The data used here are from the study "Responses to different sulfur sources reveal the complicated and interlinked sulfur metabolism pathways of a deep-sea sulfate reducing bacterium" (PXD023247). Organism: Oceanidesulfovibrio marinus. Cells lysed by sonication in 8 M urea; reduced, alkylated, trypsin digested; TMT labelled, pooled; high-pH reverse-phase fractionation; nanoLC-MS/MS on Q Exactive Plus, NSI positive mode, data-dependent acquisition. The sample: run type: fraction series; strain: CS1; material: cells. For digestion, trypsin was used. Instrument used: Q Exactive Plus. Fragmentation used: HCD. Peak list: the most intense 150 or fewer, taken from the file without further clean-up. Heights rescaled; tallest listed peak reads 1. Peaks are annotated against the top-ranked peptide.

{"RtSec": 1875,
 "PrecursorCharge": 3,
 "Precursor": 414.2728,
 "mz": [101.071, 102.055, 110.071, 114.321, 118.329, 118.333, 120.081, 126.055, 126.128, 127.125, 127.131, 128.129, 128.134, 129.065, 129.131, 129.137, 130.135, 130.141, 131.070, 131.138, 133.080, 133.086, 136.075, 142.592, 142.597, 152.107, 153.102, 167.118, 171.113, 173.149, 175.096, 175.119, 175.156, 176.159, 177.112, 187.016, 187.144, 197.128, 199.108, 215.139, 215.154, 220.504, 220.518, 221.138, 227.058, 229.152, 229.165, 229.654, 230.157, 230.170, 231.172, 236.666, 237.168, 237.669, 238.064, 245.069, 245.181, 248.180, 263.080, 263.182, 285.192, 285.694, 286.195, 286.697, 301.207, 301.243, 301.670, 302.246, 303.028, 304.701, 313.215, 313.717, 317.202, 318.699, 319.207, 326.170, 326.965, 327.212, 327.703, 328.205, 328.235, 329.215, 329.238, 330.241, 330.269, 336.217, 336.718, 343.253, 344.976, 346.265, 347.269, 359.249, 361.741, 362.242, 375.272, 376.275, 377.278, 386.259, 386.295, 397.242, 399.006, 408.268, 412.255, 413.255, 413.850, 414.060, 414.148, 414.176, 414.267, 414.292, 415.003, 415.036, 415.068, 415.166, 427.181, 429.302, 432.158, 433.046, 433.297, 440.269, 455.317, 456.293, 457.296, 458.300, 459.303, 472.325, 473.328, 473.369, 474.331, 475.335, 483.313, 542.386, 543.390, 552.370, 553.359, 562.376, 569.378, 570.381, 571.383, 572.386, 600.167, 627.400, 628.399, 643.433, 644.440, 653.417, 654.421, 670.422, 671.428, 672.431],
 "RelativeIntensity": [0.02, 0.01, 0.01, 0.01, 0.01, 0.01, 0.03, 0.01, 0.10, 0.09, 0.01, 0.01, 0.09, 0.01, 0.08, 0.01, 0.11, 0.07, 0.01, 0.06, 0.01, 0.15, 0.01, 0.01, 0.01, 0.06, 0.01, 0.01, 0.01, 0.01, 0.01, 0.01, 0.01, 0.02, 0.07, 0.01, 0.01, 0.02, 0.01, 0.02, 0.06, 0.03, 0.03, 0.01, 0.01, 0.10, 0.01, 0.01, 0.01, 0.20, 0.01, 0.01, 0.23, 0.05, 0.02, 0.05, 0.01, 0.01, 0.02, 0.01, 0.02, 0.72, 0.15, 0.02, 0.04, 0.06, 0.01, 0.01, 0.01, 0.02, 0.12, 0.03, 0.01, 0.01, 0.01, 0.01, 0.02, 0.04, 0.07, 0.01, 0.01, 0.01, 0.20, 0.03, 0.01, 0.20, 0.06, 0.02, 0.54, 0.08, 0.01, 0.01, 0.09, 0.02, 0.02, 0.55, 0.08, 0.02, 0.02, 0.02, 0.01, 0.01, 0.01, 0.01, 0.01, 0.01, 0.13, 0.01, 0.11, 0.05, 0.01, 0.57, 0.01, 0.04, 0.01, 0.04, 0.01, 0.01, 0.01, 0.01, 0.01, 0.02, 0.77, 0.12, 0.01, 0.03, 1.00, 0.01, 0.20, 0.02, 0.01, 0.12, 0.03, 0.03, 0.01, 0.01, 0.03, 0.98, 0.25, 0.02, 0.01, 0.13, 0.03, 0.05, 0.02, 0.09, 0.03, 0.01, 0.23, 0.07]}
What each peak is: 473.328 y2, 570.381 b3, 457.296 b2, 285.694 y3++, 376.275 y1, 571.383 b3 iso1, 671.428 b4, 237.168 y2++, 329.238 b1, 230.170 cleaved tag, 336.217 y4++, 474.331 y2 iso1, 286.195 y3++ iso1, 458.300 b2 iso1, 542.386 a3, 130.135 reporter ion, 126.128 reporter ion, 653.417 b4-H2O, 127.125 reporter ion, 128.134 reporter ion, 129.131 reporter ion, 377.278 y1 iso1, 327.703 y4-NH3++, 672.431 b4 iso1, 130.141 reporter ion, 131.138 reporter ion, 301.243 a1, 336.718 y4++ iso1, 237.669 y2++ iso1, 643.433 a4, 327.212 y4-H2O++, 429.302 a2, 330.241 b1 iso1, 654.421 b4-H2O iso1, 543.390 a3 iso1, 552.370 b3-H2O, 572.386 b3 iso2, 215.139 int(LT), 475.335 y2 iso2, 286.697 y3++ iso2, 197.128 int(LT-H2O), 644.440 a4 iso1, 101.071 imm(Q), 171.113 int(TP-CO), 128.129 reporter ion, 459.303 b2 iso2, 455.317 y2-H2O, 359.249 y1-NH3, 408.268 prec-H2O+++, 328.205 y4-NH3++ iso1, 440.269 b2-NH3, 231.172 cleaved tag iso1, 129.137 reporter ion, 187.144 int(LT-CO), 199.108 int(TP), 127.131 reporter ion, 553.359 b3-NH3, 302.246 a1 iso1
Shortlist:
- [TMT6plex]-VQLTPPK[TMT6plex]	0.99
Elemental formula: C52[13C]8H103N11[15N]2O14; Theoretical neutral mass: 1239.7957 Da; Cleavages seen: 6 of 6; Protein's organism: Oceanidesulfovibrio marinus; Stretches of unproven order: none